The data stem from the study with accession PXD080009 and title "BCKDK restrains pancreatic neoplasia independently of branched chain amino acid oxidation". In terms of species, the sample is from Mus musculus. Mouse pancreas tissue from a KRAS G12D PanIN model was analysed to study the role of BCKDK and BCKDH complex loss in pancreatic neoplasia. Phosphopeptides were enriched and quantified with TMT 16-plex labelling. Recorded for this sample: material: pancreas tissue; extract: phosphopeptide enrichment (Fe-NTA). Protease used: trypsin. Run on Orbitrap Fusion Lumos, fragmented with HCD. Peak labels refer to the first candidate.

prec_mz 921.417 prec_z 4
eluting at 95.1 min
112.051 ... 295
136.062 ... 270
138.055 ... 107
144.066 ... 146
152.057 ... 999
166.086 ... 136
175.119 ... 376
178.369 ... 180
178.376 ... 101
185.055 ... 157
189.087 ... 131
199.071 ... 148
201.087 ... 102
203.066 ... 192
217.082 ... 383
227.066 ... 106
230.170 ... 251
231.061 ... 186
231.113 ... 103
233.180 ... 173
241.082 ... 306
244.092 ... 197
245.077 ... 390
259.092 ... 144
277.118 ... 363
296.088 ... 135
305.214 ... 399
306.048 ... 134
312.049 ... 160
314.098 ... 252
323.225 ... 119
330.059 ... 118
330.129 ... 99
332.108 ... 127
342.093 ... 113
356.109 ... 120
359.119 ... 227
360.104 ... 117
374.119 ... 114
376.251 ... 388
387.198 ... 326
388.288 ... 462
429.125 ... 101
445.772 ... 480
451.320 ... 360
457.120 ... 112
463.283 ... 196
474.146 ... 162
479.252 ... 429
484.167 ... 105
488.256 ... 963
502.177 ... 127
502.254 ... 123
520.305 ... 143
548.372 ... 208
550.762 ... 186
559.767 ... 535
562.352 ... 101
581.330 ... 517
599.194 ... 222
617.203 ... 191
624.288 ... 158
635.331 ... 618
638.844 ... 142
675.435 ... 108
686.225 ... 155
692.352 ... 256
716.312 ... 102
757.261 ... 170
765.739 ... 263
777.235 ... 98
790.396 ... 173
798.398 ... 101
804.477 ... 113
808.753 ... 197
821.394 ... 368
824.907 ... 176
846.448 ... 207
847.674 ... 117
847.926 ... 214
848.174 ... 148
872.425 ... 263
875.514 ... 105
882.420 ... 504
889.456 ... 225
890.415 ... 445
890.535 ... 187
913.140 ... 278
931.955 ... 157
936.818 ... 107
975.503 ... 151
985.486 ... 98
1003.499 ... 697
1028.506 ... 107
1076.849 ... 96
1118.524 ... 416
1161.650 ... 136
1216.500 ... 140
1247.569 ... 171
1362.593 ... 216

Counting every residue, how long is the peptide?
27 residues.

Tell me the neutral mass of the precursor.
3681.639 Da, calculated as (m/z − 1.00728) × 4.

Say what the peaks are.
175.119	y1
387.198	y3
890.535	y5
445.772	y5^2+
1161.650	y8
581.330	y8^2+
638.844	y9^2+
790.396	y12^2+
798.398	y16^3+
144.066	b1
259.092	b2
374.119	b3
502.177	b4
617.203	b5
777.235	b6
824.907	y13-H3PO4^2+
882.420	y14-H3PO4^2+
931.955	y15-H3PO4^2+
241.082	b2-H2O
356.109	b3-H2O
484.167	b4-H2O
599.194	b5-H2O
314.098	int. SED-H2O
332.108	int. SED
359.119	int. DDQ
474.146	int. DDQD
675.435	int. LEK[TMTpro]
804.477	int. ELEK[TMTpro]
305.214	tag ion

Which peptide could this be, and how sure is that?
[Acetyl]-TDDQDC[Carbamidomethyl]AAELEK[TMTpro]VDS[Phospho]SSEDGVDAK[TMTpro]PDR, 85% or [Acetyl]-TDDQDC[Carbamidomethyl]AAELEK[TMTpro]VDSS[Phospho]SEDGVDAK[TMTpro]PDR, 5%

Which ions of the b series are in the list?
b1, b2, b3, b4, b5 and b6.

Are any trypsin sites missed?
Yes; the enzyme missed 1, after K12.

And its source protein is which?
Caspase-7 (Casp7, P97864), residues 2 to 28.